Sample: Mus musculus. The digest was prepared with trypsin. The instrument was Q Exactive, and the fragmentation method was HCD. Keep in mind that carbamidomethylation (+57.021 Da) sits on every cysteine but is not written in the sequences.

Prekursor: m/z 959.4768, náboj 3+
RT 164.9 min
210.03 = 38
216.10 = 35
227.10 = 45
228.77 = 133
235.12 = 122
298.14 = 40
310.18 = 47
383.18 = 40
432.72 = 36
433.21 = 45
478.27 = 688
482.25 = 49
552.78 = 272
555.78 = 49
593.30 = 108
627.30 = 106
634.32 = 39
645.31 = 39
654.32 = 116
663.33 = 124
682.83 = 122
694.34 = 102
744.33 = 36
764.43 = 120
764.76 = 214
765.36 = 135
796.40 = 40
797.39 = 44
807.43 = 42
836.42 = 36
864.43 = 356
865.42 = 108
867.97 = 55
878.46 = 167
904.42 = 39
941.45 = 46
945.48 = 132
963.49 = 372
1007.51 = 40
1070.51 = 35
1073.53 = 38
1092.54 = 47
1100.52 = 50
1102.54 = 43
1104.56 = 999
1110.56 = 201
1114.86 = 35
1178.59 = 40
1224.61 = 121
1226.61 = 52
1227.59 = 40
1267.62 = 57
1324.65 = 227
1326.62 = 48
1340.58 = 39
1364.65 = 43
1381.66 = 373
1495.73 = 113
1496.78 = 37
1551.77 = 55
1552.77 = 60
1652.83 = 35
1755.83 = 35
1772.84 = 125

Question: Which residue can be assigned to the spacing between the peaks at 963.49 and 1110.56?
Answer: The step is 147.07; phenylalanine (F) has residue mass 147.07 and matches it.

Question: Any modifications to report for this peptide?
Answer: Nope.

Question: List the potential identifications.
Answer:
#1 HPSSVAGEVVFNTGLGGYPEALTDPAYK | 99%

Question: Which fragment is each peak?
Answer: 1104.56 (y10); 478.27 (y4); 1381.66 (y13); 963.49 (b10); 864.43 (b9); 552.78 (y10^2); 1324.65 (y12); 1110.56 (b11); 878.46 (y8); 765.36 (b8); 945.48 (b10-H2O); 1772.84 (b18); 663.33 (b13^2); 235.12 (b2); 682.83 (b14-H2O^2); 1224.61 (b12); 654.32 (b13-H2O^2); 1495.73 (b15); 593.30 (y5); 627.30 (internal PEALTD); 694.34 (y6); 1552.77 (b16); 1267.62 (y11); 1551.77 (y15); 555.78 (b11^2); 482.25 (b10^2); 310.18 (y2); 1092.54 (b11-H2O); 227.10 (internal PE); 1364.65 (b14-H2O); 807.43 (y7); 1007.51 (y9); 298.14 (internal PEA); 383.18 (b8^2); 796.40 (b17-H2O^2); 634.32 (y11^2); 432.72 (b9^2); 216.10 (internal NT); 1755.83 (b18-NH3); 1652.83 (y16)

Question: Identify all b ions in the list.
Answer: b2, b8, b9, b10, b11, b12, b13, b15, b16 and b18.